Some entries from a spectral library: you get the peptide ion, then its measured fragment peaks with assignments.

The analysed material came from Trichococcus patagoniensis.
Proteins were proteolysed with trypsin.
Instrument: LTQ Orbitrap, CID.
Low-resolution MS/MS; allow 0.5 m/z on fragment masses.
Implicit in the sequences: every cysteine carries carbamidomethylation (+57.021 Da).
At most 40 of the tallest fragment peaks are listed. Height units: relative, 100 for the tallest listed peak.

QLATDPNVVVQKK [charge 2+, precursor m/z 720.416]
-----
- 295.7 : 1
- 403.1 : 2 y3
- 456.4 : 20 y8^2+
- 459.2 : 1
- 460.2 : 1
- 493.2 : 4
- 494.0 : 1
- 502.3 : 1 y4
- 511.2 : 6 b5-H2O
- 512.1 : 4
- 513.2 : 3
- 529.1 : 3 b5
- 564.8 : 1
- 599.7 : 5 y11^2+
- 612.1 : 2
- 657.5 : 1
- 702.0 : 1
- 702.7 : 13
- 703.5 : 5
- 708.7 : 1
- 711.8 : 100 precursor-H2O^2+
- 712.9 : 1
- 822.3 : 2 b8-NH3
- 823.4 : 1 b8-NH3 M+1
- 895.1 : 1
- 910.8 : 5
- 911.4 : 27 y8
- 912.5 : 4 y8 M+1
- 1009.7 : 1
- 1026.2 : 4
- 1127.7 : 3 y10
- 1165.6 : 1 b11
- 1198.4 : 9 y11
- 1199.7 : 3
-----
ID confidence: near certain, 99%